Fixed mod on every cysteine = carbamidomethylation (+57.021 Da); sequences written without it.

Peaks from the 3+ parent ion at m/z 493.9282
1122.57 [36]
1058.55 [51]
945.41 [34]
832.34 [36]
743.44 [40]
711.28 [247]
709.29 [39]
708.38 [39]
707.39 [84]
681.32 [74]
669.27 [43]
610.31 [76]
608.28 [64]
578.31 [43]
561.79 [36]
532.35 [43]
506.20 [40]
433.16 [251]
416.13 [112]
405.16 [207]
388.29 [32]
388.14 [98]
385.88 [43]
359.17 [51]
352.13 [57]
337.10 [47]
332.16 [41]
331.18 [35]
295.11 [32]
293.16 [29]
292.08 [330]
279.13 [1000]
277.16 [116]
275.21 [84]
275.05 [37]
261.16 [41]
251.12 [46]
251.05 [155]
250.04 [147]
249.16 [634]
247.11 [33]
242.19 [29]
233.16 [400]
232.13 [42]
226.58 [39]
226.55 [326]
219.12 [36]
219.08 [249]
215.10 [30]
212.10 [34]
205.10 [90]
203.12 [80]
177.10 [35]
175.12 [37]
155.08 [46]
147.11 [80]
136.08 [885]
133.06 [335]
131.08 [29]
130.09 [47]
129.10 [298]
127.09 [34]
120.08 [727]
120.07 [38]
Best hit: FIPGGFM[+15.9949]YYIKK
Confidence in the match: high, 90%
Modifications: oxidation on M7
Theoretical neutral mass: 1478.7632 Da
Precursor error: -0.3 ppm
Bond coverage: 5 of 11
Species: Fervidobacterium changbaicum
Precursor neutral mass: 1478.763 Da
Order not fixed by the main ion series: F1-I2, G4-Y9
Interpreted peaks: imm(Y) 136.08, imm(F) 120.08, a2+ 233.16, y1-H2O+ 129.10, y2+ 275.21, y1+ 147.11, y10++ 610.31, int(GFM[+15.9949]) 352.13, int(PGGF) 359.17, y1-NH3+ 130.09, y10-CH4SO++ 578.31, int(PGGFM[+15.9949]Y) 669.27, b2+ 261.16, y9++ 561.79, y9+ 1122.57, int(PGG) 212.10, y3+ 388.29

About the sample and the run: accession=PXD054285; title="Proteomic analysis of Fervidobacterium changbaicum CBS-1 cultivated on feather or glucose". The sample originates from Fervidobacterium changbaicum. Experimental condition: strain: CBS-1; genome: CP026721. Digestion was done with trypsin. For these measurements the instrument was Orbitrap Exploris 480.